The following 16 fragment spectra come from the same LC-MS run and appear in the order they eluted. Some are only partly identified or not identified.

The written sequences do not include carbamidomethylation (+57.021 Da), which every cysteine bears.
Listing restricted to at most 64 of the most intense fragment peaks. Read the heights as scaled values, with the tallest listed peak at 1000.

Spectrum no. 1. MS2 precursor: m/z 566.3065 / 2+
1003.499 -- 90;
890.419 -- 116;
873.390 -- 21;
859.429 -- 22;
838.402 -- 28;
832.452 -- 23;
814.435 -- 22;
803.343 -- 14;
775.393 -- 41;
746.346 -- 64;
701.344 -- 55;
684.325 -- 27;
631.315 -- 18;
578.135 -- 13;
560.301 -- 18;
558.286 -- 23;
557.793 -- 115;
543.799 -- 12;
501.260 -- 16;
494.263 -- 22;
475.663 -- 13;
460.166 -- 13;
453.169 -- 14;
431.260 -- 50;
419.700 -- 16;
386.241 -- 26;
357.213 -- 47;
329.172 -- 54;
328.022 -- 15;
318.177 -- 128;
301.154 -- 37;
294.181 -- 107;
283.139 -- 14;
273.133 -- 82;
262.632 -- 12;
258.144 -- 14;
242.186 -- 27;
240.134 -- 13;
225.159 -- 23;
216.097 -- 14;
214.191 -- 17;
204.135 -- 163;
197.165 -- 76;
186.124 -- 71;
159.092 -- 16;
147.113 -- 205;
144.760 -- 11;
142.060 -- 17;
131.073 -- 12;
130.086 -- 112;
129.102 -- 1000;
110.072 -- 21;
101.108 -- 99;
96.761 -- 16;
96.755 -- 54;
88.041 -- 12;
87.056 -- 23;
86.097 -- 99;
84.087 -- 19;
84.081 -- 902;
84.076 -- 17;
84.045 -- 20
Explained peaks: 147.113 [y1], 204.135 [y2], 318.177 [y3], 431.260 [y4], 560.301 [y5], 775.393 [y7], 890.419 [y8], 1003.499 [y9], 242.186 [b2], 357.213 [b3], 701.344 [b6], 814.435 [b7], 129.102 [y1-H2O], 130.086 [y1-NH3], 186.124 [y2-H2O], 301.154 [y3-NH3], 873.390 [y8-NH3], 225.159 [b2-NH3], 684.325 [b6-NH3], 101.108 [a1], 214.191 [a2], 557.793 [precursor-NH3++], 460.166 [internal-DNTE], 84.045 [Imm-E-H2O], 84.081 [Imm-K-NH3], 86.097 [Imm-L/I], 87.056 [Imm-N], 88.041 [Imm-D]
Proposed sequence: KLDNTEINGK (confident, 99%)
Chemical formula: C47H82N14O18; Precursor error: +4.7 ppm; Source protein: RRM domain-containing protein (TRIADDRAFT_63986, B3S0L3)

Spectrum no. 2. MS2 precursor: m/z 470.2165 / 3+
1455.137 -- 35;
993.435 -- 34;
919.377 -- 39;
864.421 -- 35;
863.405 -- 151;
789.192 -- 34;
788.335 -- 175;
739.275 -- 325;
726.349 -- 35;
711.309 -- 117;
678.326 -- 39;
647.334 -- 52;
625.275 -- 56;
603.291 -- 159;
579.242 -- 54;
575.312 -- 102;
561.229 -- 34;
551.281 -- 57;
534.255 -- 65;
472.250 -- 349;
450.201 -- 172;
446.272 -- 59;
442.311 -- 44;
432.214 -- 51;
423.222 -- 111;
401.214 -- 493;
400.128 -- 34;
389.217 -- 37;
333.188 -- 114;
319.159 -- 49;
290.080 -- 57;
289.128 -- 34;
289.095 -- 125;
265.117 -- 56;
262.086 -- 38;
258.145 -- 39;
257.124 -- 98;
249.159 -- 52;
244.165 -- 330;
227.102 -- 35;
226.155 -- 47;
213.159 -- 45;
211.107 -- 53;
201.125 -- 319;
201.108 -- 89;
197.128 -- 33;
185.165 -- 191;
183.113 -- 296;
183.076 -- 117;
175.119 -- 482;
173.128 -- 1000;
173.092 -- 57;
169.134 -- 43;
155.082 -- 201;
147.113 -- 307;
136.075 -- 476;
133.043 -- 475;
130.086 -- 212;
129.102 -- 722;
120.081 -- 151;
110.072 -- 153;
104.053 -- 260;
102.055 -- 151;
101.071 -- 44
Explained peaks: 175.119 [y1], 401.214 [y3], 201.108 [y3++], 472.250 [y4], 603.291 [y5], 863.405 [y7], 183.076 [b2-H2O], 400.128 [b4-H2O], 625.275 [b6-H2O], 788.335 [b7-H2O], 919.377 [b8-H2O], 102.055 [a1], 173.092 [a2], 289.095 [internal-AGC], 389.217 [internal-KPY], 104.053 [Imm-M], 133.043 [Imm-C(cam)], 136.075 [Imm-Y]
Proposed sequence: EAGCKPYMAPER (fairly confident, 90%)
Chemical formula: C59H93N17O19S2; Precursor error: +0.1 ppm; Source protein: mitogen-activated protein kinase kinase (TRIADDRAFT_21026, B3RMU0)

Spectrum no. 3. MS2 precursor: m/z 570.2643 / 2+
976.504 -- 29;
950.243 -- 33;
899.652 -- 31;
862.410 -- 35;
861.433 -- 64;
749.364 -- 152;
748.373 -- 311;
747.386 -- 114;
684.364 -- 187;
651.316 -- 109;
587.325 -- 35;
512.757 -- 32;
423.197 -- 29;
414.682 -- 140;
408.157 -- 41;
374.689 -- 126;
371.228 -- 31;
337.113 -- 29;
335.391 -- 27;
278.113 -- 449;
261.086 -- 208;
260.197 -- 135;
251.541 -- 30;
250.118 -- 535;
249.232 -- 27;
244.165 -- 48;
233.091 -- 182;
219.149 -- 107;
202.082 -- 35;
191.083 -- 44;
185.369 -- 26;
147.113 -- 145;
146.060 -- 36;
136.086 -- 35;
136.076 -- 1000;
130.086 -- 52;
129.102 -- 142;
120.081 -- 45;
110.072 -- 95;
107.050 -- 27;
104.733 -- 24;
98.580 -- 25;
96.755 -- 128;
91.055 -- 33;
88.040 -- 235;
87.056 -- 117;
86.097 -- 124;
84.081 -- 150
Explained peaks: 147.113 [y1], 244.165 [y2], 651.316 [y5], 748.373 [y6], 374.689 [y6++], 862.410 [y7], 278.113 [b2], 129.102 [y1-H2O], 130.086 [y1-NH3], 423.197 [y7-NH3++], 261.086 [b2-NH3], 250.118 [a2], 408.157 [internal-PYM(+15.99)], 84.081 [Imm-K-NH3], 87.056 [Imm-N], 136.076 [Imm-Y]
Proposed sequence: YNNPPYM(+15.99)PK (confident, 99%)
Chemical formula: C52H74N12O15S; Precursor error: +2.0 ppm; Source protein: P-type domain-containing protein (TRIADDRAFT_25103, B3RWC4)

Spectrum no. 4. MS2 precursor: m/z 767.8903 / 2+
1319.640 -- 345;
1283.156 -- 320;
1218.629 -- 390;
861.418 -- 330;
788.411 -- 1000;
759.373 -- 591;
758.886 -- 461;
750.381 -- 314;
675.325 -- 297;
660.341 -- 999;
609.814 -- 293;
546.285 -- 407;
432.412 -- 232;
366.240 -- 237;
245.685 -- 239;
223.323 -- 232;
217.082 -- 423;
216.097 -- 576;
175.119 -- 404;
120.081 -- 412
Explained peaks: 175.119 [y1], 546.285 [y4], 675.325 [y5], 788.411 [y6], 1218.629 [y10], 609.814 [y10++], 660.341 [y11++], 216.097 [b2], 758.886 [precursor-H2O++], 759.373 [precursor-NH3++]
Proposed sequence: TNTSNTKLEELER (confident, 99%)
Chemical formula: C62H107N19O26; Precursor error: +1.7 ppm; Source protein: Tropomyosin (TRIADDRAFT_60383, B3S827)

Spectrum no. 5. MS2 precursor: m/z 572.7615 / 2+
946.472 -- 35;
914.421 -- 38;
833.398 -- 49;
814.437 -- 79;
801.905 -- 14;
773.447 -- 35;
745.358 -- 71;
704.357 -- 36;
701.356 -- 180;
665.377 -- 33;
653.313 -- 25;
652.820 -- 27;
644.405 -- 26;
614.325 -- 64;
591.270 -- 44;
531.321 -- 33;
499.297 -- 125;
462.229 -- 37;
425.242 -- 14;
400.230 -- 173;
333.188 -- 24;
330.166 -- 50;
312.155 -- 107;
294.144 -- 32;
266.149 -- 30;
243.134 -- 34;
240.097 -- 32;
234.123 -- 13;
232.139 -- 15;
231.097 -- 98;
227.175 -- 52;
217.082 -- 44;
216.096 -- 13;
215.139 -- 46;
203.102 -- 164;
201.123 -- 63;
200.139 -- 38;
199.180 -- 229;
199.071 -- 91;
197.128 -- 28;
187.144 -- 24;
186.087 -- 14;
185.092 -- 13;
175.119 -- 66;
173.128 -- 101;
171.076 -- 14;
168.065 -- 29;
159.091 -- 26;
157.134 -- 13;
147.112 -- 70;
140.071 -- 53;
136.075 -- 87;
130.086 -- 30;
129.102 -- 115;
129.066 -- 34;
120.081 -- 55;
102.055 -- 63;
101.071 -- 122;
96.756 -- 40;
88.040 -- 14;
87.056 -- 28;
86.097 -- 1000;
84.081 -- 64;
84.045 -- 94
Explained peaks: 147.112 [y1], 653.313 [y5], 914.421 [y7], 231.097 [b2], 129.102 [y1-H2O], 130.086 [y1-NH3], 203.102 [a2], 84.045 [Imm-E-H2O], 84.081 [Imm-K-NH3], 86.097 [Imm-L/I], 87.056 [Imm-N], 88.040 [Imm-D], 102.055 [Imm-E], 120.081 [Imm-F], 136.075 [Imm-Y]
Proposed sequence: TENFDDYLK (fairly confident, 90%)
Chemical formula: C51H73N11O19; Precursor error: +0.0 ppm; Source protein: Lipocalin/cytosolic fatty-acid binding domain-containing protein (TRIADDRAFT_59085, B3S4H3)
Probably co-isolated: ESLLSDVPAGR, 2+, precursor 572.30. Ions: 175.119 [y1], 217.082 [b2], 232.139 [y2], 330.166 [b3], 400.230 [y4], 499.297 [y5], 614.325 [y6], 701.356 [y7], 814.437 [y8]

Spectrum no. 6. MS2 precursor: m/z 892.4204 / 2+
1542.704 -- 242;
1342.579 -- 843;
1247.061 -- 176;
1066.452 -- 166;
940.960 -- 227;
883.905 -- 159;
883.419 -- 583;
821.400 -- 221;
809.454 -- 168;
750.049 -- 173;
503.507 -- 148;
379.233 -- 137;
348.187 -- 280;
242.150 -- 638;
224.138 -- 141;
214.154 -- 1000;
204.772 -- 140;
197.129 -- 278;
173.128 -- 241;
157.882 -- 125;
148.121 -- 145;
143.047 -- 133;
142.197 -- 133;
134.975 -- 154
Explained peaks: 348.187 [y3], 821.400 [y8], 1342.579 [y13], 1542.704 [y15], 242.150 [b2], 224.138 [b2-H2O], 214.154 [a2], 883.419 [precursor-H2O++], 883.905 [precursor-NH3++]
Proposed sequence: QLSIGDADYSESGLSNK (fairly confident, 90%)
Chemical formula: C74H118N20O31; Precursor error: -0.5 ppm; Source protein: Transketolase-like pyrimidine-binding domain-containing protein (TRIADDRAFT_19360, B3RJT4)

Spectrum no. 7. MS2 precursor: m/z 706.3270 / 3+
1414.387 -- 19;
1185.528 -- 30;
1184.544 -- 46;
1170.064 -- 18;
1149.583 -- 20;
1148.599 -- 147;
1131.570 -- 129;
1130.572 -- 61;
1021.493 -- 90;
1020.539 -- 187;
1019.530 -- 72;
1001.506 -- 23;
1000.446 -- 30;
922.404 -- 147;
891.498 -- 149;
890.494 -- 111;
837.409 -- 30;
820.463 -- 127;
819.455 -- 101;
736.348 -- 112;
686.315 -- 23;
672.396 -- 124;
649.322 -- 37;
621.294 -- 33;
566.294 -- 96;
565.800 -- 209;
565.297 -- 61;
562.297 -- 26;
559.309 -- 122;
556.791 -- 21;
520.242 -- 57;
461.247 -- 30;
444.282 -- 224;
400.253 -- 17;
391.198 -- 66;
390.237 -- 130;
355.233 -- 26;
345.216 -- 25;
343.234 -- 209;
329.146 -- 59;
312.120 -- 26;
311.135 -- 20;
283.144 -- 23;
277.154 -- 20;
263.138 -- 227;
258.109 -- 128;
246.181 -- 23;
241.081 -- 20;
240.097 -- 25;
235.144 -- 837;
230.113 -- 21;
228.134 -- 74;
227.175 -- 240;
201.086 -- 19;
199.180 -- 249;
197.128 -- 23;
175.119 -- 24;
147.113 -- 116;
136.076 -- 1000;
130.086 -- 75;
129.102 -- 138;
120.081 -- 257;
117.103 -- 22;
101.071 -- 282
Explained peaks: 175.119 [y1], 461.247 [y4], 562.297 [y5], 649.322 [y6], 736.348 [y7], 837.409 [y8], 227.175 [b2], 355.233 [b3], 199.180 [a2], 228.134 [internal-AGV], 101.071 [Imm-Q], 136.076 [Imm-Y]
Proposed sequence: LLQMAGVEDCYTSSTGQTR (fairly confident, 90%)
Chemical formula: C86H141N25O33S2; Precursor error: +1.3 ppm; Source protein: Small ribosomal subunit protein uS5 (TRIADDRAFT_37229, B3RPU7)
Probably co-isolated: YVQEAFIDTPVK, 2+, precursor 705.37. Ions: 147.113 [y1], 246.181 [y2], 263.138 [b2], 343.234 [y3], 391.198 [b3], 444.282 [y4], 520.242 [b4], 559.309 [y5], 672.396 [y6], 819.455 [y7], 890.494 [y8]

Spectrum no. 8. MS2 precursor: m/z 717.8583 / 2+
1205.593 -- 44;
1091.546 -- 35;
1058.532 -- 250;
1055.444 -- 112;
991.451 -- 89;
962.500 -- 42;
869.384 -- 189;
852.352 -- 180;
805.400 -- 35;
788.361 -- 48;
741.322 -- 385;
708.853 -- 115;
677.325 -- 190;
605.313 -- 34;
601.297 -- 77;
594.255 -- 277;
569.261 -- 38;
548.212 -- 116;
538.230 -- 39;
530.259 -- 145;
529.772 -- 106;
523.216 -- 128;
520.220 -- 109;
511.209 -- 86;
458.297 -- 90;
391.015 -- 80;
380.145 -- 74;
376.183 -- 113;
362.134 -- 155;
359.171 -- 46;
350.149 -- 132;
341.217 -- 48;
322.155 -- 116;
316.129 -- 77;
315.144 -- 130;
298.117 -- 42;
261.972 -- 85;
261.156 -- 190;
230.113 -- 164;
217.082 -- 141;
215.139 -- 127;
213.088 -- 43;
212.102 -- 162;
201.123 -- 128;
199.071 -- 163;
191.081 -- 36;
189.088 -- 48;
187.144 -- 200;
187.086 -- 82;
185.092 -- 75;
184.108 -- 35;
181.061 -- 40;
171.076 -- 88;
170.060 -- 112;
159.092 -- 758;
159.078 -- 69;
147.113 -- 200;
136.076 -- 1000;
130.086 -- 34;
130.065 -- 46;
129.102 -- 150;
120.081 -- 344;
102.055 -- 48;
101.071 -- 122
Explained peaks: 147.113 [y1], 605.313 [y5], 1058.532 [y9], 529.772 [y9++], 1205.593 [y10], 230.113 [b2], 129.102 [y1-H2O], 130.086 [y1-NH3], 212.102 [b2-H2O], 213.088 [b2-NH3], 359.171 [b3-H2O], 101.071 [a1], 708.853 [precursor-H2O++], 102.055 [Imm-E], 120.081 [Imm-F]
Proposed sequence: QTFPNELDTLEK (fairly confident, 90%)
Chemical formula: C63H99N15O23; Precursor error: -1.2 ppm; Source protein: ODAD1 central coiled coil region domain-containing protein (TRIADDRAFT_53420, B3RP65)
Probably co-isolated: ESYWQFAM(+15.99)DGGK, 2+, precursor 717.80. Ions: 217.082 [b2], 261.156 [y3], 376.183 [y4], 380.145 [b3], 523.216 [y5], 594.255 [y6], 741.322 [y7], 869.384 [y8]

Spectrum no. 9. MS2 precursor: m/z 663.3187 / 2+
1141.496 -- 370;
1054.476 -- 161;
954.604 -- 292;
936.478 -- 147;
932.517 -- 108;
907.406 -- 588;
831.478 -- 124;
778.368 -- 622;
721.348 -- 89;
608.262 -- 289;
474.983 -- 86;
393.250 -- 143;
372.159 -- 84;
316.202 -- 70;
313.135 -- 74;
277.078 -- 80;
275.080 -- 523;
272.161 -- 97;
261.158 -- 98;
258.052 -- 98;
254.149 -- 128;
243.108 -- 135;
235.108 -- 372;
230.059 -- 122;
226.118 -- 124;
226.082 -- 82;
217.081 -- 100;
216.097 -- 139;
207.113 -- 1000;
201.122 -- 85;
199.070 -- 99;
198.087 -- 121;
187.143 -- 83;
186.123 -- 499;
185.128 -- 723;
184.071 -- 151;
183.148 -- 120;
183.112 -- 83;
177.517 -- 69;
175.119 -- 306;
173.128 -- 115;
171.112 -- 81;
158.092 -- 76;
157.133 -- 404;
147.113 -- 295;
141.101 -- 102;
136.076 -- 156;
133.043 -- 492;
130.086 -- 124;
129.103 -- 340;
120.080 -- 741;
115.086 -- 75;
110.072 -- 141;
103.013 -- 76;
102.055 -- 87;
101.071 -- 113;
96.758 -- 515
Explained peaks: 175.119 [y1], 608.262 [y4], 721.348 [y5], 778.368 [y6], 907.406 [y7], 1054.476 [y8], 1141.496 [y9], 185.128 [b2], 272.161 [b3], 158.092 [y1-NH3], 254.149 [b3-H2O], 157.133 [a2], 102.055 [Imm-E], 120.080 [Imm-F], 133.043 [Imm-C(cam)]
Proposed sequence: IASFEGICCLR (confident, 99%)
Chemical formula: C56H92N16O17S2; Precursor error: -3.0 ppm; Source protein: Protein phosphatase 1 regulatory subunit 7 (TRIADDRAFT_26327, B3S044)

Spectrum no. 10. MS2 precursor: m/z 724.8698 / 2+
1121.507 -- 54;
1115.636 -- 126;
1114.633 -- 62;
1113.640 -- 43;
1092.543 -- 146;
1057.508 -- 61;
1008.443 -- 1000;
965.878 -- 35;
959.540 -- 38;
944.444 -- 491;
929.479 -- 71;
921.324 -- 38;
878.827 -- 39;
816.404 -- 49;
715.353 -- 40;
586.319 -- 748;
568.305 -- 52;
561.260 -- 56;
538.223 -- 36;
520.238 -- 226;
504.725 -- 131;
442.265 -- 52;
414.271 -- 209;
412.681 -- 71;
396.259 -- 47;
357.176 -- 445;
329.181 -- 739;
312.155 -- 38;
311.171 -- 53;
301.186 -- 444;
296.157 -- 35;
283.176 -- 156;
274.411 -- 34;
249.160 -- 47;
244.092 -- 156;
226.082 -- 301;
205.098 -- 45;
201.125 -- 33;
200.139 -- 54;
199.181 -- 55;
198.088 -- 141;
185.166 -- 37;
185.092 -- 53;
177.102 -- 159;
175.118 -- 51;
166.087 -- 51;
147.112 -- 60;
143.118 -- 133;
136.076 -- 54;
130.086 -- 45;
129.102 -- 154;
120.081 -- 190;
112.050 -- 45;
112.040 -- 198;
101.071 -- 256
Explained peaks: 147.112 [y1], 586.319 [y6], 715.353 [y7], 816.404 [y8], 929.479 [y9], 1092.543 [y10], 244.092 [b2], 357.176 [b3], 520.238 [b4], 1057.508 [b9], 129.102 [y1-H2O], 130.086 [y1-NH3], 568.305 [y6-H2O], 226.082 [b2-H2O], 329.181 [a3], 296.157 [internal-PPT], 136.076 [Imm-Y]
Proposed sequence: (+42.01)-SNIYITEPPTSGK (confident, 99%)
Chemical formula: C64H101N15O23; Precursor error: +3.8 ppm; Source protein: Spliceosome-associated protein CWC27 homolog (TRIADDRAFT_27830, B3S110)

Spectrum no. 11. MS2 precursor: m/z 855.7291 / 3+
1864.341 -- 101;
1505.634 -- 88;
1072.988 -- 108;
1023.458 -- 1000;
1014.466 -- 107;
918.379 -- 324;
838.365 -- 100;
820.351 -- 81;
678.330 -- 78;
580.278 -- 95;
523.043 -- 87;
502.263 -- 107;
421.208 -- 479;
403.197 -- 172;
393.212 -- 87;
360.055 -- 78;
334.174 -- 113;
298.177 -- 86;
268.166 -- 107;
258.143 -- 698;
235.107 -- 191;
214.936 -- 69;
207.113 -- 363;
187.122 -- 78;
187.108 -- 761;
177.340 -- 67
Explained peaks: 580.278 [y5], 838.365 [y7], 1505.634 [y13], 918.379 [y16++], 1023.458 [y18++], 1072.988 [y19++], 187.108 [b2], 258.143 [b3], 421.208 [b4], 820.351 [y7-H2O], 403.197 [b4-H2O], 502.263 [b5-H2O], 393.212 [a4], 207.113 [internal-AY-CO], 235.107 [internal-AY], 298.177 [internal-PIS], 334.174 [internal-VAY]
Proposed sequence: SVAYVPISGWHGDNMIEESTNMK (fairly confident, 90%)
Chemical formula: C111H169N29O37S2; Precursor error: -0.8 ppm

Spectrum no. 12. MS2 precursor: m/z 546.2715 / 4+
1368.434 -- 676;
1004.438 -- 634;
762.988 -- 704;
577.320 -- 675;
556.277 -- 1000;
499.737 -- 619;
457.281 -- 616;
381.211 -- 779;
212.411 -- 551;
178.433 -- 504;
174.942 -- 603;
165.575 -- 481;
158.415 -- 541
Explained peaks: 381.211 [y3], 499.737 [b8++], 556.277 [b9++]
Proposed sequence: EIHGERFEIAPMLYDYAK (tentative, 60%)

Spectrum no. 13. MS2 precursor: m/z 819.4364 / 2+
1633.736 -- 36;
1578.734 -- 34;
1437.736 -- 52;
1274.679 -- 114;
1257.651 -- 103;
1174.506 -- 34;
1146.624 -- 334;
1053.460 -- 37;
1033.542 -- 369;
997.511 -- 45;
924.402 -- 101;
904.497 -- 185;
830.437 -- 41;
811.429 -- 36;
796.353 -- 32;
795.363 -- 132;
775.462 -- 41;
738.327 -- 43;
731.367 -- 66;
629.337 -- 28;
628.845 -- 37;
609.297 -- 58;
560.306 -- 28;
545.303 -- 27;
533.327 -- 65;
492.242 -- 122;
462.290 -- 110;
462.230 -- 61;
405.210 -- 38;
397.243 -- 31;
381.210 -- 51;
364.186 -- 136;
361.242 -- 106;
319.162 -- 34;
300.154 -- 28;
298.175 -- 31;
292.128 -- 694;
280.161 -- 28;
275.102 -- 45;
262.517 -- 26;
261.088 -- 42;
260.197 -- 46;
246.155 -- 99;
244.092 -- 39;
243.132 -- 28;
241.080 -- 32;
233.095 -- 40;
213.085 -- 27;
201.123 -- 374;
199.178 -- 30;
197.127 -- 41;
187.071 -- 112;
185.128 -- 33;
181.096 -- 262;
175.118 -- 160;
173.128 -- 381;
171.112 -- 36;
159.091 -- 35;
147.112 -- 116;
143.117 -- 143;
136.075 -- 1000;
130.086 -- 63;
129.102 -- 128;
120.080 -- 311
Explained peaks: 147.112 [y1], 260.197 [y2], 361.242 [y3], 462.290 [y4], 533.327 [y5], 775.462 [y7], 904.497 [y8], 1033.542 [y9], 1146.624 [y10], 1274.679 [y11], 1437.736 [y12], 201.123 [b2], 364.186 [b3], 492.242 [b4], 129.102 [y1-H2O], 130.086 [y1-NH3], 1257.651 [y11-NH3], 628.845 [y11-H2O++], 629.337 [y11-NH3++], 173.128 [a2], 185.128 [internal-LA], 243.132 [internal-IE], 292.128 [internal-YQ], 405.210 [internal-LYQ], 136.075 [Imm-Y]
Proposed sequence: SLYQIEEELATTIK (confident, 99%)
Chemical formula: C73H120N16O26; Precursor error: +1.4 ppm; Source protein: RNA helicase (TRIADDRAFT_51339, B3RIJ4)

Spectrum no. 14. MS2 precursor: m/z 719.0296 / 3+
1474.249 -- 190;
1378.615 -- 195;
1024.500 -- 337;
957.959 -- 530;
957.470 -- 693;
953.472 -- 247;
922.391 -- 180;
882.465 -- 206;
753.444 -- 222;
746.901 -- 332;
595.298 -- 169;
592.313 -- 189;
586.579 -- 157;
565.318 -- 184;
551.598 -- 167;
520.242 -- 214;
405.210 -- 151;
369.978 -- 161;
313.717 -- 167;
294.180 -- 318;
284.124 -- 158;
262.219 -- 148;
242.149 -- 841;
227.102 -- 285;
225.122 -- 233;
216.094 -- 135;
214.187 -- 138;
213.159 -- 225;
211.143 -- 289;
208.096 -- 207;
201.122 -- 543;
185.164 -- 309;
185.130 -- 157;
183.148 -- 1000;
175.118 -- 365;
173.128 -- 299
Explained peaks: 294.180 [y2], 953.472 [y7], 1024.500 [y8], 957.470 [y15++], 242.149 [b2], 405.210 [b3], 520.242 [b4], 225.122 [b2-NH3]
Proposed sequence: IQYDLQQEIACIEKEFK (fairly confident, 90%)
Chemical formula: C96H151N23O31S; Precursor error: +0.1 ppm

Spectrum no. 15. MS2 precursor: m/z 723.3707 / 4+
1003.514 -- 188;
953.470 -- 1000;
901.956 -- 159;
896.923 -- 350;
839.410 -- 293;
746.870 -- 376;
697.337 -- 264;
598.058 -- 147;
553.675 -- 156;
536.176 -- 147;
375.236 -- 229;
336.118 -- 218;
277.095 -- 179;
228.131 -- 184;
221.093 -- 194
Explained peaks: 375.236 [y3], 697.337 [y11++], 746.870 [y12++], 839.410 [y14++], 896.923 [y15++], 953.470 [y16++], 221.093 [b2], 336.118 [b3]
Proposed sequence: GYDPLLNLVLDNAVENLRDFEDLSR (fairly confident, 90%)
Chemical formula: C127H200N34O43; Precursor error: +1.0 ppm; Source protein: Sm domain-containing protein (TRIADDRAFT_55150, B3RU44)

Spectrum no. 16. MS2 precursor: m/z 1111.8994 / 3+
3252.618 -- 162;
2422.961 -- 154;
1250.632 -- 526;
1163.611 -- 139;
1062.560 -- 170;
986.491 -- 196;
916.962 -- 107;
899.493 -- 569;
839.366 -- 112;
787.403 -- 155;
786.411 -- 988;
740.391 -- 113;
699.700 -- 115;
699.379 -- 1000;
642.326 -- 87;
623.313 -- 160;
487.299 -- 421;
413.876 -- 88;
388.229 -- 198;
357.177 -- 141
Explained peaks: 388.229 [y3], 487.299 [y4], 699.379 [y6], 786.411 [y7], 899.493 [y8], 1062.560 [y9], 1163.611 [y10], 1250.632 [y11], 740.391 [b8], 623.313 [b7-H2O], 357.177 [internal-DIQ]
Proposed sequence: VTSNPAAVEEDIQFILNEISTYLSPDVNVR (fairly confident, 90%)
Chemical formula: C147H233N37O51; Precursor error: -0.4 ppm; Source protein: glycerol-3-phosphate dehydrogenase (TRIADDRAFT_64277, B3S890)

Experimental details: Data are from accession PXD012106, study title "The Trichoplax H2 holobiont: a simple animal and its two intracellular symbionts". Taxonomy: Trichoplax sp. H2. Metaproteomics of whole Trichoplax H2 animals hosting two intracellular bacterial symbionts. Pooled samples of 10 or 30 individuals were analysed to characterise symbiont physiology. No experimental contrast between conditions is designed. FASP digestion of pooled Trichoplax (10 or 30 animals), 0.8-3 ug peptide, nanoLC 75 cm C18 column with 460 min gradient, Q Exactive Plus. Experimental condition: material: whole animals. The peptides result from digestion with trypsin. Peptides were fragmented with HCD.